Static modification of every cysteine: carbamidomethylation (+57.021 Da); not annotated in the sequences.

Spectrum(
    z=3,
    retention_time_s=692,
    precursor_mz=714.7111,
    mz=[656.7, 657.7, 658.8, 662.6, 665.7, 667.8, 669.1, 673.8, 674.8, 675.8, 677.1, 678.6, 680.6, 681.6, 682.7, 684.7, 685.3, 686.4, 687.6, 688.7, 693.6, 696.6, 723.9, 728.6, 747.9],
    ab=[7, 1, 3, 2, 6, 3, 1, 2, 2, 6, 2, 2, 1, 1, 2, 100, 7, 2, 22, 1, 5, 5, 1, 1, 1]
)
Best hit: ITGLNSTSIHSEKSQVERR
Confidence: toss-up
Precursor neutral mass: 2141.111 Da
Fragment matches:
y11++ or b13++	684.7
y5 or b7	687.6

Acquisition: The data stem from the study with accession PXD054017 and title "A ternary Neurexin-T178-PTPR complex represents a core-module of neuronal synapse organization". The study's record names Mus musculus and Rattus norvegicus. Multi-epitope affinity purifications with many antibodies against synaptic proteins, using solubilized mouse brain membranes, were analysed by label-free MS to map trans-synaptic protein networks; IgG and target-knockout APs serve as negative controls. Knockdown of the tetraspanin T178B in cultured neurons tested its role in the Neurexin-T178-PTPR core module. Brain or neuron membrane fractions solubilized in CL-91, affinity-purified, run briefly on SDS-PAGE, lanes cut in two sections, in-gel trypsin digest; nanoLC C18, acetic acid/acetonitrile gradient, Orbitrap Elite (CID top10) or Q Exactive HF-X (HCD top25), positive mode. Sample details: material: brain membrane fraction; treatment: affinity purification with anti-NRX1A; method: Orbitrap Elite, CID top10. Proteolysis: trypsin. The fragments were produced by CID. Low-resolution MS/MS; allow 0.5 m/z on fragment masses.